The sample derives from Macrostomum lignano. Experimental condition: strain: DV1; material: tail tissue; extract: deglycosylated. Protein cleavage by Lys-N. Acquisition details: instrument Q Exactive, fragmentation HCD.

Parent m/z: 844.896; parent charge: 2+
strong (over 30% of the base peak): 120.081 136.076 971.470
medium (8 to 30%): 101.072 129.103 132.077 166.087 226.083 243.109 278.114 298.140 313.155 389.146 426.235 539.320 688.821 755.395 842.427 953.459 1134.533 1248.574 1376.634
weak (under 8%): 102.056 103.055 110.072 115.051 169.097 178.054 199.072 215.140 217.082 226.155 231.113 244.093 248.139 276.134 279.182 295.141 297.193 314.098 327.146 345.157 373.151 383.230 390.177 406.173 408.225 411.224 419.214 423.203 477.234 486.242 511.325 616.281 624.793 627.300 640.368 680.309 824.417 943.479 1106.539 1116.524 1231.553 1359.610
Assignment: KPAEITDSEYNQFF (high)
Modified residues: none | Molecular formula: C77H109N17O26 | Monoisotopic mass: 1687.7730 Da | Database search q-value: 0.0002
Interpreted peaks:
ion	m/z
y1	166.09
y2	313.16
b2	226.16
b3	297.19
b4	426.24
b5	539.32
b6	640.37
b7	755.40
b8	842.43
b9	971.47
b9++	486.24
b10	1134.53
b11	1248.57
b11++	624.79
b12	1376.63
b12++	688.82
y3-H2O	423.20
b3-H2O	279.18
b4-H2O	408.23
b8-H2O	824.42
b9-H2O	953.46
b9-H2O++	477.23
b10-H2O	1116.52
b11-NH3	1231.55
b11-NH3++	616.28
b12-NH3	1359.61
b12-NH3++	680.31
a5	511.33
a9	943.48
a10	1106.54
PA internal	169.10
TD-H2O internal	199.07
IT internal	215.14
TD internal	217.08
NQ internal	243.11
QF-CO internal	248.14
QF internal	276.13
YN internal	278.11
PAE internal	298.14
NQF internal	390.18
YNQ internal	406.17
PAEI internal	411.22
PAEITD internal	627.30
immonium Q	101.07
immonium E	102.06
immonium F	120.08
immonium Y	136.08